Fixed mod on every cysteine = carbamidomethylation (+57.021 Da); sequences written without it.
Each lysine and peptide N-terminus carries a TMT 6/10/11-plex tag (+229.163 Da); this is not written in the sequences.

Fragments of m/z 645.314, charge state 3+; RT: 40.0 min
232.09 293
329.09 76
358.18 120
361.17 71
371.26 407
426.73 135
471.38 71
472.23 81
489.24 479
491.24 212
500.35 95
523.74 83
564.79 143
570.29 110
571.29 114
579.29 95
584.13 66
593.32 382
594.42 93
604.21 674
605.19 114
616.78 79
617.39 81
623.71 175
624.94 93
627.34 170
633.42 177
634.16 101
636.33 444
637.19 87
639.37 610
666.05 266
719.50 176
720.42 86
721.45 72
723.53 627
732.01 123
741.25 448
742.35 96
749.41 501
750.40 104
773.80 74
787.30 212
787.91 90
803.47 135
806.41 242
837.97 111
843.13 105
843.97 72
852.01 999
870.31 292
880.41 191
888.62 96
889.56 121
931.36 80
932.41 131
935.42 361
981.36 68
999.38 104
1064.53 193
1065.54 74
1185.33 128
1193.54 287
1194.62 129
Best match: none found

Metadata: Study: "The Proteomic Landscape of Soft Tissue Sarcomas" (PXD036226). The biological material was derived from Homo sapiens. The sample: material: formalin-fixed paraffin-embedded tumour tissue; clinical group: soft tissue sarcoma; mixed: 10 sarcoma patient samples plus pooled reference; fraction: high-pH fraction 05. Cleaved with trypsin. The instrument in this experiment was Orbitrap Fusion Lumos; ions were fragmented by CID. MS2 resolution: low (0.5 m/z tolerance).